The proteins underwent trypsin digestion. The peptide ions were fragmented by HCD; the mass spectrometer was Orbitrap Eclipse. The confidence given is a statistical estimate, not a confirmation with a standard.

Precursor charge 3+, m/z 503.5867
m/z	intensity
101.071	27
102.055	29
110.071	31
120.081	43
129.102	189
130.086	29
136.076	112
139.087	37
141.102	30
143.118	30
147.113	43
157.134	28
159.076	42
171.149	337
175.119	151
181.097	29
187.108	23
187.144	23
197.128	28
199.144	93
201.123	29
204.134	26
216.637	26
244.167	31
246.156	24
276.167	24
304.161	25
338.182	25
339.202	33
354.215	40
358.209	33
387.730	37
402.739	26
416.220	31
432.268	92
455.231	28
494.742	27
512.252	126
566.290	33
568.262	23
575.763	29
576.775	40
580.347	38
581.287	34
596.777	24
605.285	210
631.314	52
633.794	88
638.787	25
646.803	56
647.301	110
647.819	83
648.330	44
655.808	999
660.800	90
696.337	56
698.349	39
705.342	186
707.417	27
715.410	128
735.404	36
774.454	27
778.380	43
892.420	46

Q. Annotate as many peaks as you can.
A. 655.808 y11++, 171.149 a2+, 605.285 y10++, 705.342 y12++, 175.119 y1+, 512.252 y8++, 647.301 y11-NH3++, 199.144 b2+, 432.268 y3+, 696.337 b7-H2O+, 646.803 y11-H2O++, 631.314 y5-NH3+, 892.420 y7-NH3+, 120.081 imm F, 778.380 y6-NH3+, 159.076 internal TG, 576.775 y9++, 339.202 b4-H2O+, 201.123 internal VT, 102.055 imm E, 455.231 y7++, 216.637 y3++, 568.262 y9-NH3++

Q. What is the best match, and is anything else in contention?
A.
1. VVTGENNFTDTRR | very strong, 99%

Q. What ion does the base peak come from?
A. That's y11++ at m/z 655.808, in other words the last 11 residues (TGENNFTDTRR), charge 2+.

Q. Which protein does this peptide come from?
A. Protein FAM193A (Fam193a, Q8CGI1), residues 178 to 190.